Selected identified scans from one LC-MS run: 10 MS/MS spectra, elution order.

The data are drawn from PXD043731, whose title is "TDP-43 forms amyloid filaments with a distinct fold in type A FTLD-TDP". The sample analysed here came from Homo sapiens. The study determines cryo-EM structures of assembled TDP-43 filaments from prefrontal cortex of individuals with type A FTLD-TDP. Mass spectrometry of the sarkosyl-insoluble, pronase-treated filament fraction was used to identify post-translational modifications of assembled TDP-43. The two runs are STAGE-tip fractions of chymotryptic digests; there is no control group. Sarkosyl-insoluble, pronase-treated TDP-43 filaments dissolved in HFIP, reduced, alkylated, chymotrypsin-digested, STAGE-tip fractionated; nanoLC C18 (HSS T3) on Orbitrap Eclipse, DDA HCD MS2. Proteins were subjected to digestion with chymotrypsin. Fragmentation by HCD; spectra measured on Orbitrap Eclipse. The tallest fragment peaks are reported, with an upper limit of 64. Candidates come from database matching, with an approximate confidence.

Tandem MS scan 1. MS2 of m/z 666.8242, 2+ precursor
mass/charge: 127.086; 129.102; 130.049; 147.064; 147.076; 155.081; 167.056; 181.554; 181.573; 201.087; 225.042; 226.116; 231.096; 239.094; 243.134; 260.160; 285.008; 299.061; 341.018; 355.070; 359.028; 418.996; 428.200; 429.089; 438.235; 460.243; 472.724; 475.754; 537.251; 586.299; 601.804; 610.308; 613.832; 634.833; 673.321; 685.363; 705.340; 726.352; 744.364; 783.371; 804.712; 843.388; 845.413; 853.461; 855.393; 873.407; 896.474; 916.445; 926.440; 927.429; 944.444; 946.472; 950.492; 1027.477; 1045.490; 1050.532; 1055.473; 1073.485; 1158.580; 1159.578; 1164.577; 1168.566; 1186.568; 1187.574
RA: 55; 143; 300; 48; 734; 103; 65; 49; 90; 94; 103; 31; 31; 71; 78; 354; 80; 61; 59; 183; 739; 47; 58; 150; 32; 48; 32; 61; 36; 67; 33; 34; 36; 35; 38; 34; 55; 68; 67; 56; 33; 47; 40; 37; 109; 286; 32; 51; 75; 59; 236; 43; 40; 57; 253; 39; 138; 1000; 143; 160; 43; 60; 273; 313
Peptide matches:
* ETAQRSAEAELQ (confidence 0.99)
PTMs: none | Mass error: +1.6 ppm | Bonds covered: 8 of 11 | Peptide ends: one end was not made by the enzyme
Fragment ions:
* 147.076 = y1
* 260.160 = y2
* 460.243 = y4
* 231.096 = b2
* 586.299 = b5
* 673.321 = b6
* 744.364 = b7
* 873.407 = b8
* 944.444 = b9
* 472.724 = b9++
* 1073.485 = b10
* 537.251 = b10++
* 1186.568 = b11
* 130.049 = y1-NH3
* 243.134 = y2-NH3
* 726.352 = b7-H2O
* 855.393 = b8-H2O
* 428.200 = b8-H2O++
* 926.440 = b9-H2O
* 1055.473 = b10-H2O
* 1168.566 = b11-H2O
* 845.413 = a8
* 916.445 = a9
* 1045.490 = a10
* 1158.580 = a11
* 201.087 = int. AE
* 1159.578 = a11 M+1
* 1187.574 = b11 M+1

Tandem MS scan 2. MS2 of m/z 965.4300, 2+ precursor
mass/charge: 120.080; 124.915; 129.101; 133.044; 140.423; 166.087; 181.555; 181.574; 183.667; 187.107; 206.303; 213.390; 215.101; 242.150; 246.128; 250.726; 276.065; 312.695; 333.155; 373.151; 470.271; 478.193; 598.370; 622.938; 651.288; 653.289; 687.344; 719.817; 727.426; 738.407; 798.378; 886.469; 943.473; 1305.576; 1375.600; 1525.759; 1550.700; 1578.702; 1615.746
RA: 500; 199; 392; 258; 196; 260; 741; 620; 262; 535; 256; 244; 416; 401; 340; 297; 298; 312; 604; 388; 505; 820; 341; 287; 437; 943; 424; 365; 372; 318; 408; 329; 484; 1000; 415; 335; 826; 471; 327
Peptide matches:
* DVVRKESESC(cam)DC(cam)LQGF picked at isotope +1 (confidence 0.90)
PTMs: carbamidomethylation on C10 and carbamidomethylation on C12 | Bonds covered: 7 of 15
Fragment ions:
* 166.087 = y1
* 215.101 = b2
* 470.271 = b4
* 598.370 = b5
* 943.473 = b8
* 1305.576 = b11
* 653.289 = b11++
* 1578.702 = b13
* 333.155 = y3-H2O
* 187.107 = a2
* 1550.700 = a13
* 120.080 = immonium F
* 133.044 = immonium C(cam)

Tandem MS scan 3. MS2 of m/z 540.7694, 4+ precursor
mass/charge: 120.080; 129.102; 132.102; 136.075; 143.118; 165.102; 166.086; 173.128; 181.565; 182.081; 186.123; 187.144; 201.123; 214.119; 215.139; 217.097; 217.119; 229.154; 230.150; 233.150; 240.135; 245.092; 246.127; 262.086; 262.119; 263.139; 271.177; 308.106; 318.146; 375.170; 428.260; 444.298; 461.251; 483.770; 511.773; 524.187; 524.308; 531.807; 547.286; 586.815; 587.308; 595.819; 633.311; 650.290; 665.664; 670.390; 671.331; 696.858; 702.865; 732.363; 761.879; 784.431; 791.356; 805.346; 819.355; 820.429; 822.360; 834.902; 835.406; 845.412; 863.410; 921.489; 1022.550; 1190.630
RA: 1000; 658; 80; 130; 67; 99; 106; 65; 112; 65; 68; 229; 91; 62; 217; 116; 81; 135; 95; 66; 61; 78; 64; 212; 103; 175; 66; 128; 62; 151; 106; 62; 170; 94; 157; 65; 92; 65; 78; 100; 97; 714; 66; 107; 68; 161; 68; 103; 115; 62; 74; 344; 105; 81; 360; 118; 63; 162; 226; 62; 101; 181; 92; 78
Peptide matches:
* FNTKFESDPATHNEPGVRL picked at isotope +1 (confidence 0.99)
PTMs: none | Bonds covered: 13 of 18
Fragment ions:
* 132.102 = y1
* 444.298 = y4
* 271.177 = y5++
* 670.390 = y6
* 784.431 = y7
* 921.489 = y8
* 461.251 = y8++
* 1022.550 = y9
* 511.773 = y9++
* 547.286 = y10++
* 1190.630 = y11
* 595.819 = y11++
* 696.858 = y13++
* 834.902 = y15++
* 633.311 = y17+++
* 671.331 = y18+++
* 262.119 = b2
* 586.815 = y11-H2O++
* 587.308 = y11-NH3++
* 245.092 = b2-NH3
* 230.150 = int. TK
* 650.290 = int. PATHNE
* 120.080 = immonium F
* 835.406 = y15++ M+1

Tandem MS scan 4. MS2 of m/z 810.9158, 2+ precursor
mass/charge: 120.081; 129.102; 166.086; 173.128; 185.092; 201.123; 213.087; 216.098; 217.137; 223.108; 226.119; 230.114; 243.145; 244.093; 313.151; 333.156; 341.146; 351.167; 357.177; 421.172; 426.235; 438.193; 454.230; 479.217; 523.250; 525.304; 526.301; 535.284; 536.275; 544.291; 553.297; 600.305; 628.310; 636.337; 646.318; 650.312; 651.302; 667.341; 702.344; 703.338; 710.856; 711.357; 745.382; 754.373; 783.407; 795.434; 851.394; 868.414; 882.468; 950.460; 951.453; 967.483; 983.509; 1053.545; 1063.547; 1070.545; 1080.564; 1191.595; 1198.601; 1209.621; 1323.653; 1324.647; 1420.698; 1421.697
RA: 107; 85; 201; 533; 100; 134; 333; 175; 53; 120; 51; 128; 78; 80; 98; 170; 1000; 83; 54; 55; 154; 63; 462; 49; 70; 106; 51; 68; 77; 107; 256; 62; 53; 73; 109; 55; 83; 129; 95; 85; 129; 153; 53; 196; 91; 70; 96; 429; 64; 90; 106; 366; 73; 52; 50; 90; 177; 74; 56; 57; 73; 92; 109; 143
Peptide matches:
* SLPDQLVNKSTSQGF (confidence 0.98)
PTMs: none | Mass error: +1.0 ppm | Bonds covered: 9 of 14 | Peptide ends: one end was not made by the enzyme
Fragment ions:
* 166.086 = y1
* 223.108 = y2
* 351.167 = y3
* 754.373 = y7
* 868.414 = y8
* 967.483 = y9
* 1080.564 = y10
* 1323.653 = y12
* 1420.698 = y13
* 710.856 = y13++
* 201.123 = b2
* 333.156 = y3-H2O
* 421.172 = y4-NH3
* 851.394 = y8-NH3
* 950.460 = y9-NH3
* 1063.547 = y10-NH3
* 1191.595 = y11-NH3
* 702.344 = y13-NH3++
* 523.250 = b5-H2O
* 636.337 = b6-H2O
* 173.128 = a2
* 341.146 = int. PDQ
* 357.177 = int. DQL
* 454.230 = int. LPDQ
* 553.297 = int. PDQLV
* 667.341 = int. PDQLVN
* 120.081 = immonium F
* 711.357 = y13++ M+1
* 1324.647 = y12 M+1
* 1421.697 = y13 M+1

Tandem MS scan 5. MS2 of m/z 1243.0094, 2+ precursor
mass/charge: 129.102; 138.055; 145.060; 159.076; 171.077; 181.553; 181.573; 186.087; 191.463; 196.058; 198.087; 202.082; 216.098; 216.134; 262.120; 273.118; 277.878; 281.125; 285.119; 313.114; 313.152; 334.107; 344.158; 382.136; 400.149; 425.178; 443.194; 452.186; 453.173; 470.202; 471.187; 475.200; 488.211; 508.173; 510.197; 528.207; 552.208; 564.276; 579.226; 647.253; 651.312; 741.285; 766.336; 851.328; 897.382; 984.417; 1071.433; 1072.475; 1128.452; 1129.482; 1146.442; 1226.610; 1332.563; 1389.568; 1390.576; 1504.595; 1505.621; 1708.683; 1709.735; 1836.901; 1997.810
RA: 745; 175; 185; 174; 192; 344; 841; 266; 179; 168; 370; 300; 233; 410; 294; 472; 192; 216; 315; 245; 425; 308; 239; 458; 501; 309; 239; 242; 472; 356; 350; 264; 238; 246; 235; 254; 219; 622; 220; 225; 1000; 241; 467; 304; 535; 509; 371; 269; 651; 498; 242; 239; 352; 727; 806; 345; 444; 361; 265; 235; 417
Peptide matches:
* GSASNAGSGSGFN(deam)GGFGSSMDSKSSGW picked at isotope +1 (confidence 0.90)
PTMs: deamidation on N13 | Bonds covered: 15 of 26
Fragment ions:
* 262.120 = y2
* 564.276 = y5
* 651.312 = y6
* 766.336 = y7
* 897.382 = y8
* 984.417 = y9
* 1071.433 = y10
* 1128.452 = y11
* 1332.563 = y13
* 1389.568 = y14
* 1504.595 = y15
* 1708.683 = y17
* 145.060 = b2
* 216.098 = b3
* 488.211 = b6
* 198.087 = b3-H2O
* 285.119 = b4-H2O
* 400.149 = b5-NH3
* 470.202 = b6-H2O
* 471.187 = b6-NH3
* 528.207 = b7-NH3
* 159.076 = int. SA
* 186.087 = int. NA
* 202.082 = int. SN
* 216.134 = int. SK
* 273.118 = int. ASN
* 334.107 = int. SMD
* 344.158 = int. ASNA
* 1390.576 = y14 M+1

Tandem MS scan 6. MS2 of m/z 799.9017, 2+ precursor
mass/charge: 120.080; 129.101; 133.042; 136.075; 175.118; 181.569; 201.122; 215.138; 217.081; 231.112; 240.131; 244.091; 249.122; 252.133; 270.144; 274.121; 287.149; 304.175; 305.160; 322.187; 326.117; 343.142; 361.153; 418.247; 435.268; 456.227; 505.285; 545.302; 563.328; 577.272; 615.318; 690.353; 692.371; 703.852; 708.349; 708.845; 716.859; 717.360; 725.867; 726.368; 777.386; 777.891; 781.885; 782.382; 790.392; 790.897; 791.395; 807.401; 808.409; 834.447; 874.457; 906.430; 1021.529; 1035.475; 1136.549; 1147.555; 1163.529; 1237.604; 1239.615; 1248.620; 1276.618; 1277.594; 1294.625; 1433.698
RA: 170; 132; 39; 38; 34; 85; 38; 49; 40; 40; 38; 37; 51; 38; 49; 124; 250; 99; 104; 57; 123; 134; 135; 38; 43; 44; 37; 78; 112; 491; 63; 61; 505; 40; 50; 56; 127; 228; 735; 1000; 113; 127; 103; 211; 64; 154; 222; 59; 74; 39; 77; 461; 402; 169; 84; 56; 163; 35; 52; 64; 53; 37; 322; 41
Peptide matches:
* FRGTDLTDEQIRF picked at isotope +1 (confidence 0.99)
PTMs: none | Bonds covered: 12 of 12
Fragment ions:
* 322.187 = y2
* 435.268 = y3
* 563.328 = y4
* 692.371 = y5
* 807.401 = y6
* 1021.529 = y8
* 1136.549 = y9
* 1237.604 = y10
* 1294.625 = y11
* 725.867 = y12++
* 304.175 = b2
* 577.272 = b5
* 690.353 = b6
* 791.395 = b7
* 906.430 = b8
* 1035.475 = b9
* 1163.529 = b10
* 1276.618 = b11
* 716.859 = b12++
* 305.160 = y2-NH3
* 418.247 = y3-NH3
* 1277.594 = y11-NH3
* 1433.698 = y12-NH3
* 717.360 = y12-NH3++
* 287.149 = b2-NH3
* 708.349 = b12-NH3++
* 1248.620 = a11
* 790.392 = p-H2O++
* 215.138 = int. LT
* 217.081 = int. TD
* 120.080 = immonium F
* 708.845 = b12-NH3++ M+1
* 726.368 = y12++ M+1
* 790.897 = p-H2O++ M+1
* 808.409 = y6 M+1

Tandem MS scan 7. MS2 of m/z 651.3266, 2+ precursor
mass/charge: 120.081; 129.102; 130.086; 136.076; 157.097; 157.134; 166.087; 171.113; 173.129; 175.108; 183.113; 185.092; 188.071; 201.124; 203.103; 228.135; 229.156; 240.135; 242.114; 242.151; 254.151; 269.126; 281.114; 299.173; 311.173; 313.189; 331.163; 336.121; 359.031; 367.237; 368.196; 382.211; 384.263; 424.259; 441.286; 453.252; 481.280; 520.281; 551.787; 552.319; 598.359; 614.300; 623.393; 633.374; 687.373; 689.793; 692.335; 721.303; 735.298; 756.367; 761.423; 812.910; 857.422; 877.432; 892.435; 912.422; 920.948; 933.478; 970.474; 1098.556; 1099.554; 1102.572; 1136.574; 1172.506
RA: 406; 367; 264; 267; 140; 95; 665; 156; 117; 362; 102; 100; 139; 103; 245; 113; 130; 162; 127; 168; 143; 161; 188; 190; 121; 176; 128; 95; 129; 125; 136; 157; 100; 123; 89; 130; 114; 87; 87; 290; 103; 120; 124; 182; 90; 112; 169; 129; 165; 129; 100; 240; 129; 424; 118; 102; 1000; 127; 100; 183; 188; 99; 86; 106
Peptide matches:
* TTGAIKDLYGDF picked at isotope +1 (confidence 0.90)
PTMs: none | Bonds covered: 5 of 11
Fragment ions:
* 166.087 = y1
* 281.114 = y2
* 970.474 = y8
* 1098.556 = y10
* 203.103 = b2
* 331.163 = b4
* 687.373 = b7
* 185.092 = b2-H2O
* 242.114 = b3-H2O
* 175.108 = a2
* 242.151 = int. GAI
* 336.121 = int. YGD
* 520.281 = int. KDLY
* 120.081 = immonium F
* 136.076 = immonium Y
* 1099.554 = y10 M+1

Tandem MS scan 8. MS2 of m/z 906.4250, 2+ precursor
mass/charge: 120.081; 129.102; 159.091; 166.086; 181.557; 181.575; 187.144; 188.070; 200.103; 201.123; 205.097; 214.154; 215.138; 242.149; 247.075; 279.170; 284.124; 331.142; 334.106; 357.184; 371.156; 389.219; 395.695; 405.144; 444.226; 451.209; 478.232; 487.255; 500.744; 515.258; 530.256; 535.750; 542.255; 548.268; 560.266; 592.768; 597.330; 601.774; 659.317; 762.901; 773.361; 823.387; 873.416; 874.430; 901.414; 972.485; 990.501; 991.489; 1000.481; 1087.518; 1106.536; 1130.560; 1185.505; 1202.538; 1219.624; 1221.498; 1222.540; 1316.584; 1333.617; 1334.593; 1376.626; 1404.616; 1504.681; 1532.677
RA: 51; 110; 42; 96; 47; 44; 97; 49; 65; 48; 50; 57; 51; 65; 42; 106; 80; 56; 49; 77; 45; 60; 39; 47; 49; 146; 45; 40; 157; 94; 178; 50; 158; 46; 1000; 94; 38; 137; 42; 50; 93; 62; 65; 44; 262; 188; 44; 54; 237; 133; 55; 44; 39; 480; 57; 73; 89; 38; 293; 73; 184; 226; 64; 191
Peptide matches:
* RAESASGNQVSDMAQLF picked at isotope +1 (confidence 0.99)
PTMs: none | Bonds covered: 12 of 16
Fragment ions:
* 166.086 = y1
* 279.170 = y2
* 357.184 = b3
* 444.226 = b4
* 515.258 = b5
* 659.317 = b7
* 773.361 = b8
* 901.414 = b9
* 451.209 = b9++
* 1000.481 = b10
* 500.744 = b10++
* 1087.518 = b11
* 1202.538 = b12
* 601.774 = b12++
* 1404.616 = b14
* 1532.677 = b15
* 823.387 = b16++
* 389.219 = y3-H2O
* 535.750 = b11-NH3++
* 1185.505 = b12-NH3
* 592.768 = b12-H2O++
* 873.416 = a9
* 972.485 = a10
* 1376.626 = a14
* 1504.681 = a15
* 200.103 = int. AQ
* 214.154 = int. QL-CO
* 242.149 = int. QL
* 247.075 = int. DM
* 331.142 = int. MAQ
* 334.106 = int. SDM
* 405.144 = int. SDMA
* 120.081 = immonium F

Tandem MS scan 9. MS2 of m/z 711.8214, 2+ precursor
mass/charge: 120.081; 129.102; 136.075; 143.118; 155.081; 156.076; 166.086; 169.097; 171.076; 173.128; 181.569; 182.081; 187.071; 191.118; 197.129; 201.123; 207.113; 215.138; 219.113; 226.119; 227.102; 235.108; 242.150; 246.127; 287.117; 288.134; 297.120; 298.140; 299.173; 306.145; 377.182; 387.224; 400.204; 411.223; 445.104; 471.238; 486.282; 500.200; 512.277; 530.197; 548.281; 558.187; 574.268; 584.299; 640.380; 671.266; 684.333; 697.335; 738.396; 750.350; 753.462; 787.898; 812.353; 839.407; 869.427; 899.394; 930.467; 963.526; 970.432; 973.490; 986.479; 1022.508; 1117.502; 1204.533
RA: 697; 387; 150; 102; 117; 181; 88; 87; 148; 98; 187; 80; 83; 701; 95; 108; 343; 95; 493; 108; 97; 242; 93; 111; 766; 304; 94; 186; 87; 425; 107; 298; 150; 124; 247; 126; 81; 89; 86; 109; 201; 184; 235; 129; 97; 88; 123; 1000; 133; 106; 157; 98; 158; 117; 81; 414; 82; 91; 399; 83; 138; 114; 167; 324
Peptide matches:
* AFSFASDPEAIHM (confidence 0.99)
PTMs: none | Mass error: -0.2 ppm | Bonds covered: 8 of 12 | Peptide ends: one end was not made by the enzyme
Fragment ions:
* 287.117 = y2
* 400.204 = y3
* 471.238 = y4
* 697.335 = y6
* 899.394 = y8
* 970.432 = y9
* 1117.502 = y10
* 1204.533 = y11
* 219.113 = b2
* 306.145 = b3
* 288.134 = b3-H2O
* 191.118 = a2
* 207.113 = int. FS-CO
* 227.102 = int. PE
* 235.108 = int. FS
* 298.140 = int. PEA
* 411.223 = int. PEAI
* 548.281 = int. PEAIH
* 120.081 = immonium F

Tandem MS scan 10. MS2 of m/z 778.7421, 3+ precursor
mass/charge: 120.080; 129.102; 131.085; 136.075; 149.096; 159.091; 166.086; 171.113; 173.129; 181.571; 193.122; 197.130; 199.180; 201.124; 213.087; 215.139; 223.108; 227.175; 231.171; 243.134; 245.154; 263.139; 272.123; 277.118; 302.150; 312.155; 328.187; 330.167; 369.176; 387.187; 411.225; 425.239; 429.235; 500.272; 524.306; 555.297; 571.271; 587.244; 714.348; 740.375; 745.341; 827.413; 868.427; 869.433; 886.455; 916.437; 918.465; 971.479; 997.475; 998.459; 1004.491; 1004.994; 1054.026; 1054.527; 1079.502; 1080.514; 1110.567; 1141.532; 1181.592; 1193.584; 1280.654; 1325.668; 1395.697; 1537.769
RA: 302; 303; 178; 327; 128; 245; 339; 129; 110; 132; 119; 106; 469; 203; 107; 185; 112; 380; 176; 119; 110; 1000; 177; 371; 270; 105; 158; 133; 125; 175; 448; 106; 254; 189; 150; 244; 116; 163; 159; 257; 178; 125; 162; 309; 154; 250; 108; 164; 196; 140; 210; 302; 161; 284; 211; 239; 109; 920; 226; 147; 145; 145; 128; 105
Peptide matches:
* LLVGDVAQAADVAIEHRNEAEL picked at isotope +1 (confidence 0.90)
PTMs: none | Bonds covered: 10 of 21
Fragment ions:
* 868.427 = y7
* 997.475 = y8
* 1110.567 = y9
* 1181.592 = y10
* 1280.654 = y11
* 1395.697 = y12
* 1537.769 = y14
* 918.465 = y17++
* 1004.491 = y19++
* 1054.026 = y20++
* 227.175 = b2
* 243.134 = y2-H2O
* 714.348 = y6-NH3
* 199.180 = a2
* 869.433 = y7 M+1
* 1004.994 = y19++ M+1
* 1054.527 = y20++ M+1